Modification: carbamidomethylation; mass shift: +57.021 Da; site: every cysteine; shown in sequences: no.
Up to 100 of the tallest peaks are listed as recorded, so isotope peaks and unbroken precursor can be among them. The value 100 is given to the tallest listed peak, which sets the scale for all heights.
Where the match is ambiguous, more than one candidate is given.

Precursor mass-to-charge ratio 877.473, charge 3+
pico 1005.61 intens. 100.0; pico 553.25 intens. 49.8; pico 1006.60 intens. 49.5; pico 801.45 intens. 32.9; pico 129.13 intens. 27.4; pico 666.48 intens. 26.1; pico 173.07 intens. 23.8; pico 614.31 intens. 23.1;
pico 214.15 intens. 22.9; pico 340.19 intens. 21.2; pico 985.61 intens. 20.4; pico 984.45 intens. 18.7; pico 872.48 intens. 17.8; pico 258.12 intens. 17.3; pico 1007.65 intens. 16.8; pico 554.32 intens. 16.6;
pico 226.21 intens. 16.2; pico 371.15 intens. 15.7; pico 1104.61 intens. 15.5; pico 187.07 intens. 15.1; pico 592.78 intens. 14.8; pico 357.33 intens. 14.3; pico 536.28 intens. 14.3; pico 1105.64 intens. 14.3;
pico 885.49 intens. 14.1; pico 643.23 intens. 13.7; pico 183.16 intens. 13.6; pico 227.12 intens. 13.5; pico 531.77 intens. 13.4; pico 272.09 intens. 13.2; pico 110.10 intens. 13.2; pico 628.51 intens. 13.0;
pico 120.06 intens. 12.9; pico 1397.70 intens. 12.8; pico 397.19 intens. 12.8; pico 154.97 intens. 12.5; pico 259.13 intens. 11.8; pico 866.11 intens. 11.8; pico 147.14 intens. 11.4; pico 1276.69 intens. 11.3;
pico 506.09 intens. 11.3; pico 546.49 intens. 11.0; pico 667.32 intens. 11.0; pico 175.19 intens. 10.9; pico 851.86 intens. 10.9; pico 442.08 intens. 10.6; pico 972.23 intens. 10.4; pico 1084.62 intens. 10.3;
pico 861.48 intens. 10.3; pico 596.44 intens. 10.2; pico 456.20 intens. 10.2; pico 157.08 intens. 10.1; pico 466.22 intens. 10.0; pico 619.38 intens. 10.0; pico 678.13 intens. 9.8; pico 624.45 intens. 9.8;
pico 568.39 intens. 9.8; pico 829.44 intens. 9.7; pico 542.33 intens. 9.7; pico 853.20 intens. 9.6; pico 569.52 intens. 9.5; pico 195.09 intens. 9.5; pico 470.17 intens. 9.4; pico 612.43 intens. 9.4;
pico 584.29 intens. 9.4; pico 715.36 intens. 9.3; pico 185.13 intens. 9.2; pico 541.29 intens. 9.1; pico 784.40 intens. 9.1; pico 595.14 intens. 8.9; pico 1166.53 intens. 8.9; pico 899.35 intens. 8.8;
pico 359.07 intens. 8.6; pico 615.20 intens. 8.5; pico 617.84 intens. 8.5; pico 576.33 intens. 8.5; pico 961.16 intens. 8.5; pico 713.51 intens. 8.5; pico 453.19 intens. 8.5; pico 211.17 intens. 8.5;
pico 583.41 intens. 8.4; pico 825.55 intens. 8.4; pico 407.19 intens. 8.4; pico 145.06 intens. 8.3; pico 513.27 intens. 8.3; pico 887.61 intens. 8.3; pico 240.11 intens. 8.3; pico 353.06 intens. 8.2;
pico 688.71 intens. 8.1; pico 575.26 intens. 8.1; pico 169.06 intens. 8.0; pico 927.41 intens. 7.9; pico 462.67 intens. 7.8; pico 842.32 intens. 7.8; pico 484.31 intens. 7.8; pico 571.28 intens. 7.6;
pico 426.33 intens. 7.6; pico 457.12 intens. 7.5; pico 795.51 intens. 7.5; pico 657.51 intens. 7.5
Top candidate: TAVPKETSAPSEGVTAVPLEIPPSPR (confidence 99%)
Molecular formula: C116H192N30O39; Calculated mass: 2629.3963 Da; Bond coverage: 12 of 25; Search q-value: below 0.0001; Observed mass: 2629.397 Da
Matched peaks:
* 1005.61 = y9
* 553.25 = y5
* 1006.60 = y9 isotope
* 666.48 = y6
* 173.07 = b2
* 554.32 = y5 isotope
* 1104.61 = y10
* 536.28 = y5-NH3
* 885.49 = b9
* 272.09 = y2 or b3
* 628.51 = b13(2+)
* 1276.69 = y12
* 667.32 = y6 isotope
* 175.19 = y1
* 456.20 = y4
* 157.08 = y1-H2O
* 678.13 = b14(2+)
* 359.07 = y3
* 145.06 = a2
* 688.71 = y13(2+)
* 795.51 = y7

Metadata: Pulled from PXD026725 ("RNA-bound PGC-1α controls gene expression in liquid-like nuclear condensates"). Origin (species): Mus musculus. The sample was digested using trypsin. Low-resolution MS/MS; allow 0.5 m/z on fragment masses.